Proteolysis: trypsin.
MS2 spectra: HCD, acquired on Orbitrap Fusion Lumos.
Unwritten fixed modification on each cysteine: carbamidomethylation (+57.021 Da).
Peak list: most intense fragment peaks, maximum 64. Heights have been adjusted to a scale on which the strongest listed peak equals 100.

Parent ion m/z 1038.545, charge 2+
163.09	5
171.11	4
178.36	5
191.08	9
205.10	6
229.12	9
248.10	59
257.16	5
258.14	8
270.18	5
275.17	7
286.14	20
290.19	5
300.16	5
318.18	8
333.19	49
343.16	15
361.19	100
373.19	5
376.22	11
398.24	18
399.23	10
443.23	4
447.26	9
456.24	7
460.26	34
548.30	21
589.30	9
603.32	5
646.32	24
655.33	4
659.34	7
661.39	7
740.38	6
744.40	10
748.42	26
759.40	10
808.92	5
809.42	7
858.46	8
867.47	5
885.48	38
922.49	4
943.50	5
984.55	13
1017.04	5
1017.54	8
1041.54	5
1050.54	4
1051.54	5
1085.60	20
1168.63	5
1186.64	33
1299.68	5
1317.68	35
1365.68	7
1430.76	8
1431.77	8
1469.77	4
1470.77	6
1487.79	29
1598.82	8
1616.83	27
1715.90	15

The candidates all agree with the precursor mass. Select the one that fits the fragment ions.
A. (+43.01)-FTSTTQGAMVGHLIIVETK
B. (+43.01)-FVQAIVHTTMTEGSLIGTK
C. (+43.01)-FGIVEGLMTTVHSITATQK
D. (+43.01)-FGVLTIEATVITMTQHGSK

Answer: C
Count of matched b and y ions: 3 for A, 2 for B, 27 for C and 6 for D.

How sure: 90%
Labelled peaks:
a1	163.09
int GI	171.11
b1	191.08
int VE	229.12
b2	248.10
y2-H2O	257.16
y2-NH3	258.14
int GIV	270.18
y2	275.17
int VEG	286.14
int EGL	300.16
a3	333.19
b3	361.19
y3	376.22
int GIVE	399.23
y4	447.26
b4	460.26
y5	548.30
b5	589.30
b6	646.32
y12 2+	659.34
y6	661.39
y14 2+	744.40
y7	748.42
b7	759.40
y15 2+	808.92
y15 2+ isotope	809.42
y16 2+	858.46
y8-H2O	867.47
y8	885.48
y18 2+	943.50
y9	984.55
y10	1085.60
y11-H2O	1168.63
y11	1186.64
y12-H2O	1299.68
y12	1317.68
y13	1430.76
y13 isotope	1431.77
y14-H2O	1469.77
y14-NH3	1470.77
y14	1487.79
y15-H2O	1598.82
y15	1616.83
y16	1715.90